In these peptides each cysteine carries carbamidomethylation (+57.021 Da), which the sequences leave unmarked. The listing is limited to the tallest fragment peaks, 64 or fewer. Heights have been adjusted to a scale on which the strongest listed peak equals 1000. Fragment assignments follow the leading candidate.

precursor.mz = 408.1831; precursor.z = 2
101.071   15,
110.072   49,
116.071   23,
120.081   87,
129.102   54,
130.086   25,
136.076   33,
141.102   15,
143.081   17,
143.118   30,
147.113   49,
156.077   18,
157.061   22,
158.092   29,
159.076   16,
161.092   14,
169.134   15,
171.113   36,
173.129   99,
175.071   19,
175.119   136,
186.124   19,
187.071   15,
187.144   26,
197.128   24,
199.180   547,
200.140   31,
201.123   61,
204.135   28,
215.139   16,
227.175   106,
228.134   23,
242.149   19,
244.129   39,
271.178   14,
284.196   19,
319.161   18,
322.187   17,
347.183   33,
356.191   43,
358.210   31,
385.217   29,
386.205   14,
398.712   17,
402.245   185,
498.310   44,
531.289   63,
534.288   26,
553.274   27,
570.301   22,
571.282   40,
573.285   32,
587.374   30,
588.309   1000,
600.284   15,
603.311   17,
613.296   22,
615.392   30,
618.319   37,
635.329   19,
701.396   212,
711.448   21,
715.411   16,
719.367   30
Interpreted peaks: 147.113 y1+ +K | 204.135 y2+ +G | 319.161 y3+ +D | 613.296 y5+ +FF | 129.102 y1-H2O+ | 130.086 y1-NH3+ | 186.124 y2-H2O+ | 175.071 a2+ | 120.081 imm F
ID: SDFFDGK - medium, 70%
Neutral mass: 814.352 Da

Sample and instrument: Proteolysis was carried out with trypsin. Fragmentation mode: HCD.